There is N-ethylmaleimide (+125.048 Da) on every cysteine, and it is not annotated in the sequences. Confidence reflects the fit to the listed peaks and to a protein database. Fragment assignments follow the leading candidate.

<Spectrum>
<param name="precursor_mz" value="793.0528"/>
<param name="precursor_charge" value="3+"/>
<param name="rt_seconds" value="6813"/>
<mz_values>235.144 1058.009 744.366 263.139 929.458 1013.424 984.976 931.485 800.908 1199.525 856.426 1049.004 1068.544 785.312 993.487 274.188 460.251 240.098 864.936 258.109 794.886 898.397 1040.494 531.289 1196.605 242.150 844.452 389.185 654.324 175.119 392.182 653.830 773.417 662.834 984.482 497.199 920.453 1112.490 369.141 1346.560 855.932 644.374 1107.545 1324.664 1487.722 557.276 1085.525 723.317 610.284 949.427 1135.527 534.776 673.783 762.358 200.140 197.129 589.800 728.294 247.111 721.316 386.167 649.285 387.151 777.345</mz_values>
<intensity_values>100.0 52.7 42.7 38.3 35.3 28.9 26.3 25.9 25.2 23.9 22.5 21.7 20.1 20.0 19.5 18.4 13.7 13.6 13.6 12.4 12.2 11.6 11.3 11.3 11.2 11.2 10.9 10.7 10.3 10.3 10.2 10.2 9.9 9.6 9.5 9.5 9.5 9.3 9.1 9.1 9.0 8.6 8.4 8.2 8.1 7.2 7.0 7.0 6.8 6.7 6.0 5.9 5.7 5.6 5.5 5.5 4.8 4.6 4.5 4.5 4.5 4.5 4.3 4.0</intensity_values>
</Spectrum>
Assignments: 175.119 = y1 +R | 274.188 = y2 +V | 460.251 = y4 +GE | 531.289 = y5 +A | 644.374 = y6 +L | 773.417 = y7 +E | 844.452 = y8 +A | 931.485 = y9 +S | 1068.544 = y10 +H | 534.776 = y10++ | 1196.605 = y11 +Q | 1324.664 = y12 +Q | 662.834 = y12++ | 1487.722 = y13 +Y | 744.366 = y13++ | 800.908 = y14++ +L | 864.936 = y15++ +Q | 929.458 = y16++ +E | 993.487 = y17++ +Q | 1058.009 = y18++ +E | 1107.545 = y19++ +V | 263.139 = b2 +YV | 392.182 = b3 +E | 649.285 = b5 +QE | 777.345 = b6 +Q | 589.800 = y11-H2O++ | 653.830 = y12-H2O++ | 654.324 = y12-NH3++ | 855.932 = y15-H2O++ | 856.426 = y15-NH3++ | 920.453 = y16-H2O++ | 984.482 = y17-H2O++ | 984.976 = y17-NH3++ | 1049.004 = y18-H2O++ | 235.144 = a2 | 240.098 = internal-EQ-H2O | 242.150 = internal-QL | 258.109 = internal-EQ | 369.141 = internal-EQE-H2O | 386.167 = internal-QEQ | 387.151 = internal-EQE
Plausible peptides:
  YVEQEQLYQQHSAELAGEVR	99%
Precursor mass error: +0.8 ppm; Organism: Drosophila melanogaster; Neutral mass: 2376.137 Da

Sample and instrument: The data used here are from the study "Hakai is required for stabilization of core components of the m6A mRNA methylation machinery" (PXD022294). The sample was prepared from Drosophila melanogaster. Sample conditions: strain: S2R+; material: cells; genotype: control knockdown (lacZ dsRNA). For digestion, trypsin was used. Peptides were fragmented with HCD and the spectra were recorded on Q Exactive Plus.